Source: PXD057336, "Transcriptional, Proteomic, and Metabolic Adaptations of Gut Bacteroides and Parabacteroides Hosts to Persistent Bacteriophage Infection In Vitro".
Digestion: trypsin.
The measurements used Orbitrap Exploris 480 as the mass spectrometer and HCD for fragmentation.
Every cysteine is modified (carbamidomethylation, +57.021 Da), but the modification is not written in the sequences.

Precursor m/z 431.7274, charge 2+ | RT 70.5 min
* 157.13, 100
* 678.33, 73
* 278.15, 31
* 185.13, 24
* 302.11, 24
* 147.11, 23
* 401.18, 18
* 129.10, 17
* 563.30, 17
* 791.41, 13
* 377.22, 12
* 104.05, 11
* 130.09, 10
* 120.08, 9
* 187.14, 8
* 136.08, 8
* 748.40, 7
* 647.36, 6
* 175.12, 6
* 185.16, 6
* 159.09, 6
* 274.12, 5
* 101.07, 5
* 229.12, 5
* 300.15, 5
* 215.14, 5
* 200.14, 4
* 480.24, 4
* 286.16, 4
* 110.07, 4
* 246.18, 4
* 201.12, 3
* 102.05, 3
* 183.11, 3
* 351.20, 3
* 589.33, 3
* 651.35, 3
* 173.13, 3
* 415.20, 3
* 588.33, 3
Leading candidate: ALDWVMK
How sure: 0.99
Modifications: none
Theoretical neutral mass: 861.4419 Da
Precursor mass error: -1.9 ppm
Bonds covered: 6 of 6
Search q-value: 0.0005
Source protein: Small ribosomal subunit protein bS16 (rpsP, A0A139LAP7)
Residues: 56-62
Precursor neutral mass: 861.440 Da
Residues whose order the peaks leave open: none
Ions assigned: 104.05 (M immonium); 129.10 (y(1)-H2O); 130.09 (y(1)-NH3); 147.11 (y(1)); 157.13 (a(2)); 159.09 (W immonium); 185.13 (b(2)); 201.12 (internal-LD-CO); 229.12 (internal-LD); 274.12 (internal-DW-CO); 278.15 (y(2)); 286.16 (internal-WV); 300.15 (b(3)); 302.11 (internal-DW); 377.22 (y(3)); 401.18 (internal-DWV); 415.20 (internal-LDW); 563.30 (y(4)); 678.33 (y(5)); 791.41 (y(6))